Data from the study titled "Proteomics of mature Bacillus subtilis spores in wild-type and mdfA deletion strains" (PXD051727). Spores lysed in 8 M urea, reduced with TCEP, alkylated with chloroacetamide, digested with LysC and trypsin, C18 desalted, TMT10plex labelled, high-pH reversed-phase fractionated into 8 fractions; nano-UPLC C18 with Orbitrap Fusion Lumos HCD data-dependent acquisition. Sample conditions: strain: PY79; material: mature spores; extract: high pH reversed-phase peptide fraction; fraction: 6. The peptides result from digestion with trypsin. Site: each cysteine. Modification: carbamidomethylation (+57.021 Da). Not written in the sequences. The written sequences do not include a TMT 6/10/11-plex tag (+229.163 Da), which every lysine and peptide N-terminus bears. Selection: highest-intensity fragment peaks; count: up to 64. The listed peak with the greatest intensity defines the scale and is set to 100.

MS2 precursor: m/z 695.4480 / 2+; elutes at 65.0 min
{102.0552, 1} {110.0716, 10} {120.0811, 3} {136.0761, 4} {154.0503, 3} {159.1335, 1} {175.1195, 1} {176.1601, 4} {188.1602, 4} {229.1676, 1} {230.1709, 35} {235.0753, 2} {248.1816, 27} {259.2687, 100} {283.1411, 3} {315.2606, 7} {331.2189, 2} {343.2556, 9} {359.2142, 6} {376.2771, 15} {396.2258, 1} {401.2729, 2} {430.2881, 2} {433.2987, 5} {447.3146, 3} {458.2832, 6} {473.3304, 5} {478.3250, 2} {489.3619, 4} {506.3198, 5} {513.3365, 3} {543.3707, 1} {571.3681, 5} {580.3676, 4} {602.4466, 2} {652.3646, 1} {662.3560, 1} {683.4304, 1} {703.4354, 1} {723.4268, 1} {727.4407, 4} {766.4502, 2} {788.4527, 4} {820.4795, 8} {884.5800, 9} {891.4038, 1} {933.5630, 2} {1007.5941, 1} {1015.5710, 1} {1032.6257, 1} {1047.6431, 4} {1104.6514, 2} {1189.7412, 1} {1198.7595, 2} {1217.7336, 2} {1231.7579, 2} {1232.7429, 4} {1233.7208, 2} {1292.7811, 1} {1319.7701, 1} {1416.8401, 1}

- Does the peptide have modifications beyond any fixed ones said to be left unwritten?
  Modifications to report: none.

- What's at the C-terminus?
  K (lysine).

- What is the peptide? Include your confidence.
  #1 IYPGQIIK | firm, 99%

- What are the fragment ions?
  cleaved tag = 230.1709, y1 = 376.2771, b1 = 343.2556, y6 = 884.5800, a1 = 315.2606, b2 = 506.3198, y2 = 489.3619, Imm-Y = 136.0761, b5 = 788.4527, y7 = 1047.6431, y3 = 602.4466, a2 = 478.3250

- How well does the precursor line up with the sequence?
  The expected m/z is 695.4471, making the error +1.2 ppm.

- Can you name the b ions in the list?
  b1, b2 and b5.

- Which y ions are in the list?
  y1, y2, y3, y6 and y7.